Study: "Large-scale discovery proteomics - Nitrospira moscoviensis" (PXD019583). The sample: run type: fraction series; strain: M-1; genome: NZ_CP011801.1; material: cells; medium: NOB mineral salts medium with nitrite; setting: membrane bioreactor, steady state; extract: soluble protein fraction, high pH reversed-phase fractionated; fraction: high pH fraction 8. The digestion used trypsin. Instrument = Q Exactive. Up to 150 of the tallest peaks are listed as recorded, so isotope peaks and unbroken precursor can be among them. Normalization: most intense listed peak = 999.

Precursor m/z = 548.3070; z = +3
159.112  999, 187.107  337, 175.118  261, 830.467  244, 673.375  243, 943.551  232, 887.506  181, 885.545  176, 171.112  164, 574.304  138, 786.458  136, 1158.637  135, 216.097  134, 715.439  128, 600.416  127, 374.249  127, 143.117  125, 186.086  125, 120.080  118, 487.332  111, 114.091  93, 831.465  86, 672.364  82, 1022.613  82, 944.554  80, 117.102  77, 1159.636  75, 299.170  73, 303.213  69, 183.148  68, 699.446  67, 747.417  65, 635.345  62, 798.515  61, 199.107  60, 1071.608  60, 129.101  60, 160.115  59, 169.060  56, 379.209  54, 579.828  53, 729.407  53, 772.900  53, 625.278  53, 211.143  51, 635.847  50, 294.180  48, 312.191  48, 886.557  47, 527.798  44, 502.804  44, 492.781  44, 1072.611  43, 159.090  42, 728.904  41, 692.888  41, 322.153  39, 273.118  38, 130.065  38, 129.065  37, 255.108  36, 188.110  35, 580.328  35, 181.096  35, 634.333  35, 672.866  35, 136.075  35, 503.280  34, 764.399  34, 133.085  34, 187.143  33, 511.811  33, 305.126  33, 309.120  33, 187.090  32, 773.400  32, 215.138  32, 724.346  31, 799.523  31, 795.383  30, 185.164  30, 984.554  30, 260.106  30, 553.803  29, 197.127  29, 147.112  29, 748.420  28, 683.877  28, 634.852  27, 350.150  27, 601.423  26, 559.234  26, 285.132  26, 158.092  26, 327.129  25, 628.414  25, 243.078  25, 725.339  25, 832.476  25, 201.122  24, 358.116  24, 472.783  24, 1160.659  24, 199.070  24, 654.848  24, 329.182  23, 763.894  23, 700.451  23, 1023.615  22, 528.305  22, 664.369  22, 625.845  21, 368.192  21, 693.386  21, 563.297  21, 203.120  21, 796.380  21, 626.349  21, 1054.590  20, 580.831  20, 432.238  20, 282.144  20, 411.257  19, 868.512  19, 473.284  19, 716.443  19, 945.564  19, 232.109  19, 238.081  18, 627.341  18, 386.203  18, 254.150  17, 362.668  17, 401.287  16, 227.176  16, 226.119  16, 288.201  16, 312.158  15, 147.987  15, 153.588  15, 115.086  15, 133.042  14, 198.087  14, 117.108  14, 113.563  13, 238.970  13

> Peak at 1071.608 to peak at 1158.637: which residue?
Gap of 87.029 observed, consistent with residue mass 87.032 for serine (S).

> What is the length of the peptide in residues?
The peptide has 15 residues.

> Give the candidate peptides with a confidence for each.
SVLGQSQLDDLLAKR (0.99)

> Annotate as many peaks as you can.
ion	m/z
a(2)	159.112
b(2)	187.107
y(1)	175.118
y(7)	830.467
y(8)	943.551
LG internal	171.112
y(10)	1158.637
QS internal	216.097
y(6)	715.439
y(5)	600.416
y(3)	374.249
LG-28 internal	143.117
GQ internal	186.086
y(4)	487.332
y(7)+i	831.465
y(12)^2	672.364
y(8)+i	944.554
y(10)+i	1159.636
LGQ internal	299.170
y(2)	303.213
y(11)-17^2	635.345
y(9)	1071.608
a(2)+i	160.115
y(10)^2	579.828
y(13)^2+i	729.407
y(11)-17^2+i	635.847
y(9)-17^2	527.798
y(9)+i	1072.611
y(13)^2	728.904
GQS internal	273.118
GQS-18 internal	255.108
b(2)+i	188.110
y(10)^2+i	580.328
y(12)^2+i	672.866
GQ internal+i	187.090
y(11)-18^2	634.852
y(5)+i	601.423
y(1)-17	158.092
y(7)+2i	832.476
SQL internal	329.182
y(9)-17	1054.590
y(10)^2+2i	580.831
y(6)+i	716.443
y(8)+2i	945.564
LGQS internal	386.203
LL internal	227.176
QS-18 internal	198.087

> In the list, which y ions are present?
y1, y2, y3, y4, y5, y6, y7, y8, y9, y10, y12 and y13.

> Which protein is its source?
Protein QmcA (NITMOv2_0375, A0A0K2G754), residues 121 to 135.